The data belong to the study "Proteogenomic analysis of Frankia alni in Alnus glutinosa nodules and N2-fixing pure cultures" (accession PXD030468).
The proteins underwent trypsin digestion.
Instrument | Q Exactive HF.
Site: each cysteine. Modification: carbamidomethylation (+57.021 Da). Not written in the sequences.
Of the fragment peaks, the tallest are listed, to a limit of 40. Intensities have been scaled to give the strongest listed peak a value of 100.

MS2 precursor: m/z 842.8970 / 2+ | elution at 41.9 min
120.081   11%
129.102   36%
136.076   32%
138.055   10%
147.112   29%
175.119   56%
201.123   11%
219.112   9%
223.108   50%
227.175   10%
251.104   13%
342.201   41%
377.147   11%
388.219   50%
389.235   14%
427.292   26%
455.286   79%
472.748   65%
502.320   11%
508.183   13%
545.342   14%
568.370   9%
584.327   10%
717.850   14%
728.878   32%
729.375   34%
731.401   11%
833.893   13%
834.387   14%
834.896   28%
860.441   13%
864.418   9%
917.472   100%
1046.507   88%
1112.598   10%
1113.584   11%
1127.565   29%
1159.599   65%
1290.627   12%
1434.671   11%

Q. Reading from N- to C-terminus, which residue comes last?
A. Arginine (R)

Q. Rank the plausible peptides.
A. SYGSMLEGEADELKR
Est. probability: 0.99

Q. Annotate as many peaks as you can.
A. y1 at 175.119, y4 at 545.342, y6 at 731.401, y7 at 860.441, y8 at 917.472, y9 at 1046.507, y10 at 1159.599, y11 at 1290.627, y13 at 1434.671, y13(2+) at 717.850, b2 at 251.104, b4-H2O at 377.147, b5-H2O at 508.183, a2 at 223.108, parent-H2O(2+) at 833.893, parent-NH3(2+) at 834.387, imm Y at 136.076, parent-NH3(2+) iso1 at 834.896

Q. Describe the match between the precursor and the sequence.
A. Error +1.2 ppm vs. calculated m/z 842.8960.